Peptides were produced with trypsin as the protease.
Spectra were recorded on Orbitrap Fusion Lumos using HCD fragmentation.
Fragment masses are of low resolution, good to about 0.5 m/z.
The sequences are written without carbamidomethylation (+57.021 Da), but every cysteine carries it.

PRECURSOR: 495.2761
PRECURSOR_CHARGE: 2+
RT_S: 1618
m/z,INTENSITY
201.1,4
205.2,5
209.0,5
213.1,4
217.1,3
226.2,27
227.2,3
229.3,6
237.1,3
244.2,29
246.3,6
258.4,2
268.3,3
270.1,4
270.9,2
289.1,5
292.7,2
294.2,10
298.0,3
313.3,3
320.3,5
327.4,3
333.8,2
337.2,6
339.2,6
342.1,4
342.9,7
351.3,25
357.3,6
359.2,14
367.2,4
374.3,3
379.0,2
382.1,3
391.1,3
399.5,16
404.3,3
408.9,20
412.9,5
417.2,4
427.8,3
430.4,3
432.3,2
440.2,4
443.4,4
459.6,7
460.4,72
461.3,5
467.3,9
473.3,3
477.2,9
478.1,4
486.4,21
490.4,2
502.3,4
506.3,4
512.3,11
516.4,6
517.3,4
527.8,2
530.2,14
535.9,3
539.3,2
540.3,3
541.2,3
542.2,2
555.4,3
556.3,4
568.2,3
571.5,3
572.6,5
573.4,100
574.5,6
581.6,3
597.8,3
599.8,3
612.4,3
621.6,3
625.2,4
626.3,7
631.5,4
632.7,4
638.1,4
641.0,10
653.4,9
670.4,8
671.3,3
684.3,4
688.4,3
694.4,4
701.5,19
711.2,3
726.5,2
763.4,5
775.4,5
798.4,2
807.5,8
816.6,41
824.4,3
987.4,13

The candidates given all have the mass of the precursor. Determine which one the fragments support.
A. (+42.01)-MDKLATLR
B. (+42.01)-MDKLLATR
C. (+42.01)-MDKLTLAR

Choice C, (+42.01)-MDKLTLAR. Match counts for b and y ions: 9 for A, 10 for B and 12 for C.

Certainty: 0.99
Fragment assignments: 359.2 y3 | 460.4 y4 | 573.4 y5 | 701.5 y6 | 351.3 y6++ | 816.6 y7 | 408.9 y7++ | 289.1 b2 | 417.2 b3 | 530.2 b4 | 555.4 y5-H2O | 556.3 y5-NH3 | 512.3 b4-H2O | 726.5 b6-H2O | 486.4 parent-H2O++ | 461.3 y4 isotope | 574.5 y5 isotope